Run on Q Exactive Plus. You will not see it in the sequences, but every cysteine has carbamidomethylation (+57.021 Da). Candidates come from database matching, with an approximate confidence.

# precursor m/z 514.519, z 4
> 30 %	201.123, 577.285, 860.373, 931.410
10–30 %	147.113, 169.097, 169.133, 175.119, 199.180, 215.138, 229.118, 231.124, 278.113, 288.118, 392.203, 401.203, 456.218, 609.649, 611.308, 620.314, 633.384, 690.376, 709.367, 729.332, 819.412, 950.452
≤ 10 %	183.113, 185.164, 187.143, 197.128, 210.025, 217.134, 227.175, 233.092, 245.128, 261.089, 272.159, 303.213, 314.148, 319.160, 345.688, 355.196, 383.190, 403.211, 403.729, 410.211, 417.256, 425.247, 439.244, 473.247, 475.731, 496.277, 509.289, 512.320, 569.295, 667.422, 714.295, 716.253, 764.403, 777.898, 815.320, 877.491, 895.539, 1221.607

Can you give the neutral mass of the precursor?
Computed: 2054.047 Da. Method: (m/z − 1.00728) × 4.

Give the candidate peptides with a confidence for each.
DLSGKHPVSALMEICNKR (0.99)

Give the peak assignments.
201.123 a2, 577.285 y4, 690.376 y5, 819.412 y6, 950.452 y7, 229.118 b2, 709.367 y12++, 609.649 y16+++, 175.119 y1, 169.133 internal PV-CO, 620.314 b6-H2O, 611.308 y10++, 401.203 y6-H2O++, 197.128 internal PV, 345.688 y5++, 233.092 internal ME-CO, 475.731 y7++, 417.256 y3, 473.247 y12+++, 410.211 y6++, 217.134 internal LM-CO, 261.089 internal ME, 245.128 internal LM, 355.196 internal PVSA, 1221.607 y10, 272.159 internal SAL, 303.213 y2, 777.898 y13++

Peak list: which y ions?
y1, y2, y3, y4, y5, y6, y7, y10, y12, y13 and y16.

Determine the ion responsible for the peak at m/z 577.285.
m/z 577.285 is assigned as y4, that is, the last 4 residues (CNKR), charge 1+.

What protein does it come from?
Protein SON (Son, Q9QX47), residues 2384 to 2401.